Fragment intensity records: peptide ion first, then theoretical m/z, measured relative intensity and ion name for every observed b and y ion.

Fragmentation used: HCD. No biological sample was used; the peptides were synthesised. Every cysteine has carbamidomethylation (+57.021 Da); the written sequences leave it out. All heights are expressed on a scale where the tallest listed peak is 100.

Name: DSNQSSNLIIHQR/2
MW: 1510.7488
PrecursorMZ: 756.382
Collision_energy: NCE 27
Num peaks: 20
175.119 16 y(1)
303.178 36 y(2)
317.109 7 b(3)
440.236 100 y(3)
445.168 16 b(4)
532.200 18 b(5)
553.320 77 y(4)
598.331 18 y(10)++
655.352 26 y(11)++
666.405 50 y(5)
698.868 65 y(12)++
779.489 15 y(6)
846.359 21 b(8)
893.532 23 y(7)
959.443 15 b(9)
980.564 50 y(8)
1067.596 79 y(9)
1072.527 12 b(10)
1195.654 15 y(10)
1209.586 15 b(11)

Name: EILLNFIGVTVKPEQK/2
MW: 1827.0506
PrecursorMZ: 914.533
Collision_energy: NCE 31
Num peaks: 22
147.113 3 y(1)
243.134 49 b(2)
275.171 11 y(2)
356.218 45 b(3)
469.302 10 b(4)
501.267 86 y(4)
583.345 4 b(5)
623.364 2 y(11)++
629.362 35 y(5)
680.385 7 y(12)++
728.430 13 y(6)
730.413 23 b(6)
736.927 14 y(13)++
793.469 10 y(14)++
829.478 36 y(7)
843.497 2 b(7)
928.546 12 y(8)
985.568 100 y(9)
1098.652 42 y(10)
1245.720 25 y(11)
1359.763 34 y(12)
1472.847 9 y(13)

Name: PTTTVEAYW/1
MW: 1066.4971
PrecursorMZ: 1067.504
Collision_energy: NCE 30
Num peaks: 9
199.108 30 b(2)
205.097 7 y(1)
300.155 58 b(3)
368.160 18 y(2)
401.203 100 b(4)
500.271 32 b(5)
629.314 54 b(6)
700.351 54 b(7)
863.415 13 b(8)

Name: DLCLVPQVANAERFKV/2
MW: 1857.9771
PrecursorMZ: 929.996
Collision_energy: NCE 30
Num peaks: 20
229.118 3 b(2)
389.149 61 b(3)
502.233 45 b(4)
549.351 3 y(4)
581.322 1 y(10)++
601.301 14 b(5)
629.849 27 y(11)++
678.393 1 y(5)
679.383 5 y(12)++
735.925 1 y(13)++
749.430 2 y(6)
815.940 4 y(14)++
863.473 3 y(7)
872.482 2 y(15)++
934.510 9 y(8)
1033.579 4 y(9)
1161.637 2 y(10)
1258.690 100 y(11)
1357.759 6 y(12)
1470.843 1 y(13)

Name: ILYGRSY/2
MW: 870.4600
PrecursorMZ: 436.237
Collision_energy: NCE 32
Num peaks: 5
227.175 8 b(2)
269.113 2 y(2)
482.236 24 y(4)
645.299 100 y(5)
758.383 33 y(6)

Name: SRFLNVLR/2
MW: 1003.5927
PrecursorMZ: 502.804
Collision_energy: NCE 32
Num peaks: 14
175.119 100 y(1)
244.140 19 b(2)
288.203 9 y(2)
309.672 5 b(5)++
359.206 4 b(6)++
391.209 4 b(3)
459.288 6 y(7)++
501.314 32 y(4)
504.293 8 b(4)
614.398 33 y(5)
618.336 42 b(5)
717.404 67 b(6)
761.467 92 y(6)
830.488 48 b(7)

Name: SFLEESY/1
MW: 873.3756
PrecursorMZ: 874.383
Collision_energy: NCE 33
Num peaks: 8
182.081 23 y(1)
235.108 100 b(2)
269.113 29 y(2)
348.192 46 b(3)
398.156 3 y(3)
477.234 15 b(4)
606.277 3 b(5)
693.309 2 b(6)

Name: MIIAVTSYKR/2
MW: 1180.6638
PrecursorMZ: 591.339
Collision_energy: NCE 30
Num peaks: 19
175.119 13 y(1)
245.132 80 b(2)
303.214 2 y(2)
327.682 2 y(5)++
358.216 25 b(3)
377.216 11 y(6)++
412.735 15 y(7)++
429.253 21 b(4)
466.277 5 y(3)
469.277 58 y(8)++
525.819 10 y(9)++
528.321 3 b(5)
553.309 14 y(4)
654.357 68 y(5)
753.425 59 y(6)
824.462 100 y(7)
879.464 6 b(8)
937.547 100 y(8)
1050.631 6 y(9)

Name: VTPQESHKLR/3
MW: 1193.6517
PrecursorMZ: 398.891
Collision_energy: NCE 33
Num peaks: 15
175.119 32 y(1)
201.123 39 b(2)
277.182 8 y(4)++
288.203 27 y(2)
320.698 12 y(5)++
385.219 8 y(6)++
416.298 35 y(3)
449.249 25 y(7)++
454.235 3 b(8)++
497.775 85 y(8)++
548.299 7 y(9)++
553.357 21 y(4)
640.389 56 y(5)
769.432 100 y(6)
897.490 66 y(7)

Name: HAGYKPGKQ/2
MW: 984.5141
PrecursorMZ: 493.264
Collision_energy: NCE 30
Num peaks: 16
147.076 31 y(1)
209.103 100 b(2)
266.125 7 b(3)
275.171 8 y(2)
327.672 2 b(6)++
332.193 3 y(3)
420.230 74 b(8)++
424.735 3 y(8)++
429.188 9 b(4)
429.246 70 y(4)
654.336 2 b(6)
711.357 4 b(7)
720.404 6 y(6)
777.425 68 y(7)
839.452 10 b(8)
848.462 50 y(8)

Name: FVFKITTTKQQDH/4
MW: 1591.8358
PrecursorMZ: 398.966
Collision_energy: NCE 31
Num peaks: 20
156.077 100 y(1)
219.110 5 y(5)+++
247.144 13 b(2)
271.104 11 y(2)
328.162 4 y(5)++
378.685 11 y(6)++
400.551 5 y(10)+++
429.209 13 y(7)++
449.574 17 y(11)+++
479.733 32 y(8)++
482.596 6 y(12)+++
527.221 7 y(4)
536.275 29 y(9)++
600.323 24 y(10)++
655.316 10 y(5)
673.857 7 y(11)++
756.363 11 y(6)
857.411 10 y(7)
958.459 13 y(8)
1071.543 3 y(9)

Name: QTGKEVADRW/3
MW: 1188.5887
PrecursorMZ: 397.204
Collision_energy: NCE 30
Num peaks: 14
205.097 5 y(1)
230.114 1 b(2)
274.135 3 y(4)++
287.135 2 b(3)
361.198 27 y(2)
452.238 2 y(7)++
476.225 41 y(3)
480.749 6 y(8)++
493.257 3 b(9)++
531.272 5 y(9)++
547.262 100 y(4)
646.331 27 y(5)
775.373 17 y(6)
903.468 1 y(7)

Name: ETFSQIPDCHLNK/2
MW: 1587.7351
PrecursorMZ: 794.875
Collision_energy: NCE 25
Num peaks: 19
147.113 1 y(1)
231.098 2 b(2)
261.156 4 y(2)
374.240 2 y(3)
378.166 3 b(3)
465.198 1 b(4)
511.299 4 y(4)
593.257 10 b(5)
606.296 2 y(10)++
671.329 11 y(5)
679.830 9 y(11)++
706.341 16 b(6)
730.354 2 y(12)++
786.356 30 y(6)
883.409 100 y(7)
996.493 18 y(8)
1124.552 4 y(9)
1211.584 5 y(10)
1328.594 1 b(11)